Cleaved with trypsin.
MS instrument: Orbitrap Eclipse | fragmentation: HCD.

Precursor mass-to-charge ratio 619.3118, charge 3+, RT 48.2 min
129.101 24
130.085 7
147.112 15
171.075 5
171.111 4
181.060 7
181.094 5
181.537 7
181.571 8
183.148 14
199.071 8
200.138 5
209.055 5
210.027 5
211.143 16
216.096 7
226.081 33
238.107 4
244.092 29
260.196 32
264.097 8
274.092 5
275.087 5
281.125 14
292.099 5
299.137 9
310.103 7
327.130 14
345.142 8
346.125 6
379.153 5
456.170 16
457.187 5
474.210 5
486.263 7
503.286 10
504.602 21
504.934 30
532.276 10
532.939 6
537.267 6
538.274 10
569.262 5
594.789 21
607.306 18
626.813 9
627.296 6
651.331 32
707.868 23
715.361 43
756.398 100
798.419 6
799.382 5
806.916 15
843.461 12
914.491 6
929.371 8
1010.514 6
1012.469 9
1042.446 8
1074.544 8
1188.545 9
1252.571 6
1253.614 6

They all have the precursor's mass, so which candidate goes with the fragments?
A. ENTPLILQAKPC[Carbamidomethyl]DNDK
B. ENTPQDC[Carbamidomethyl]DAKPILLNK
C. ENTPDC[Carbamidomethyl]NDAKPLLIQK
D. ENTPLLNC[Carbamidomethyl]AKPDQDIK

Option D. Ion matches (b and y): 10 for A, 6 for B, 6 for C and 15 for D.

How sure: secure, 99%
Matched peaks: [(129.101, "y_1-H2O"), (130.085, "y_1-NH3"), (147.112, "y_1"), (183.148, "int(PL-CO)"), (200.138, "int(AK)"), (211.143, "int(PL)"), (216.096, "a_2"), (226.081, "b_2-H2O"), (244.092, "b_2"), (260.196, "y_2"), (327.130, "b_3-H2O"), (345.142, "b_3"), (456.170, "int(PDQD)"), (474.210, "int(NC[Carbamidomethyl]AK)"), (486.263, "y_4-NH3"), (503.286, "y_4"), (504.602, "y_13^3"), (504.934, "y_13^3+i"), (537.267, "b_5-H2O"), (594.789, "y_10^2"), (651.331, "y_11^2"), (707.868, "y_12^2"), (715.361, "y_6"), (756.398, "y_13^2"), (798.419, "y_14-NH3^2"), (806.916, "y_14^2"), (843.461, "y_7"), (914.491, "y_8"), (1074.544, "y_9"), (1188.545, "y_10")]